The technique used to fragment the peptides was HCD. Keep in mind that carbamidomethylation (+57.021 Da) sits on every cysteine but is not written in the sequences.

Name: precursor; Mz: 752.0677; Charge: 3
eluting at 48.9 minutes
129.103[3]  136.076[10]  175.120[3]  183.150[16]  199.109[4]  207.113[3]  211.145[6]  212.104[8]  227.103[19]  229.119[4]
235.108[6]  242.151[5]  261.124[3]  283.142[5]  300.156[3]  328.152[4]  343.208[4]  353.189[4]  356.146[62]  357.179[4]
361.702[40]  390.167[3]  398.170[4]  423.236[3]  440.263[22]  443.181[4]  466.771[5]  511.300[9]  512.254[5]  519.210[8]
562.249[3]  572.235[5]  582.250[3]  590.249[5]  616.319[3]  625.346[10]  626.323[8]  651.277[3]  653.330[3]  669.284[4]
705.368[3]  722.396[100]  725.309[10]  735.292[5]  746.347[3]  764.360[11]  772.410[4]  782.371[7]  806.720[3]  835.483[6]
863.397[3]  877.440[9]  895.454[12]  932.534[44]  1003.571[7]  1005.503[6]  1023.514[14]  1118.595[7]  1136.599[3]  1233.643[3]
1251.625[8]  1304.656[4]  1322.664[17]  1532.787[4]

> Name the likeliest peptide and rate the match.
ESDLHSLLQLDAPIPNAPPAR, 99%

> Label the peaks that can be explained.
[(175.12, "y1+"), (343.21, "y3+"), (440.26, "y4+"), (511.30, "y5+"), (625.35, "y6+"), (722.40, "y7+"), (361.70, "y7++"), (835.48, "y8+"), (932.53, "y9+"), (466.77, "y9++"), (1003.57, "y10+"), (1118.60, "y11+"), (582.25, "b5+"), (669.28, "b6+"), (782.37, "b7+"), (895.45, "b8+"), (1023.51, "b9+"), (1136.60, "b10+"), (1251.63, "b11+"), (1322.66, "b12+"), (1532.79, "b14+"), (423.24, "y4-NH3+"), (705.37, "y7-NH3+"), (353.19, "y7-NH3++"), (651.28, "b6-H2O+"), (764.36, "b7-H2O+"), (877.44, "b8-H2O+"), (1005.50, "b9-H2O+"), (1304.66, "b12-H2O+"), (183.15, "internal PI-CO"), (211.15, "internal PI"), (212.10, "internal PN"), (229.12, "internal DL"), (242.15, "internal LQ"), (283.14, "internal PNA"), (300.16, "internal LDA"), (357.18, "internal QLD")]

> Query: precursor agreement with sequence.
The theoretical m/z is 752.0657, which gives an error of +2.6 ppm.

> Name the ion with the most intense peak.
The identity of the m/z 722.396 peak is y7+: the last 7 residues (PNAPPAR), charge 1+.

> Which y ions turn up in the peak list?
y1, y3, y4, y5, y6, y7, y8, y9, y10 and y11.

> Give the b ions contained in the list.
b5, b6, b7, b8, b9, b10, b11, b12 and b14.